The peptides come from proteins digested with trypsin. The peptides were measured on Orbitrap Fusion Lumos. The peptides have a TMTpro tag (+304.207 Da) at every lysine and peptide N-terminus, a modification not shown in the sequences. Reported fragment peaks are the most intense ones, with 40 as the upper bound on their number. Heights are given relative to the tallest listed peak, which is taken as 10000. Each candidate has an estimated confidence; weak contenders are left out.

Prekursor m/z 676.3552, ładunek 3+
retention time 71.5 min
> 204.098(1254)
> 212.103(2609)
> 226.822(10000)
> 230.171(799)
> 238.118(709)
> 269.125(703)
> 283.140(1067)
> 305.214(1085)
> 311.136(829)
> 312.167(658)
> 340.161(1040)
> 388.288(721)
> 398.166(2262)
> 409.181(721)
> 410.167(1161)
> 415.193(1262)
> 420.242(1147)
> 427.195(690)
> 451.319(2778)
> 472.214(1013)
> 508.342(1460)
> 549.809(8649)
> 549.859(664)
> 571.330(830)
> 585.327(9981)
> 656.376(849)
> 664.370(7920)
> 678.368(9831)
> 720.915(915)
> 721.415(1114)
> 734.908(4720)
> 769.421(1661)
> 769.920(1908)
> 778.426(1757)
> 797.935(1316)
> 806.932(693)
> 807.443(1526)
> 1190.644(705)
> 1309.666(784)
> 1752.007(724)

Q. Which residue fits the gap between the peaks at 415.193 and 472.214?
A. The interval measures 57.021 and matches glycine (G), residue mass 57.021.

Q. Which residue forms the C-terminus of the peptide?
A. Asparagine (N).

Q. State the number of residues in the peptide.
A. The peptide has 13 residues.

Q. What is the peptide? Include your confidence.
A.
1. DKMDAWLSGPNAN (99%)

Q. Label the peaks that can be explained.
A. [(204.098, "y2"), (415.193, "y4"), (472.214, "y5"), (420.242, "b1"), (549.809, "b4²⁺"), (585.327, "b5²⁺"), (678.368, "b6²⁺"), (734.908, "b7²⁺"), (778.426, "b8²⁺"), (806.932, "b9²⁺"), (398.166, "y4-NH3"), (769.421, "b8-H2O²⁺"), (797.935, "b9-H2O²⁺"), (212.103, "internal PN"), (269.125, "internal GPN"), (283.140, "internal PNA"), (340.161, "internal GPNA"), (305.214, "whole tag"), (769.920, "b8-H2O²⁺ isotope")]

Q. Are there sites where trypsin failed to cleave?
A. 1 (after K2).

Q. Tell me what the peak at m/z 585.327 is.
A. The identity of the m/z 585.327 peak is b5²⁺: the first 5 residues (DKMDA), charge 2+.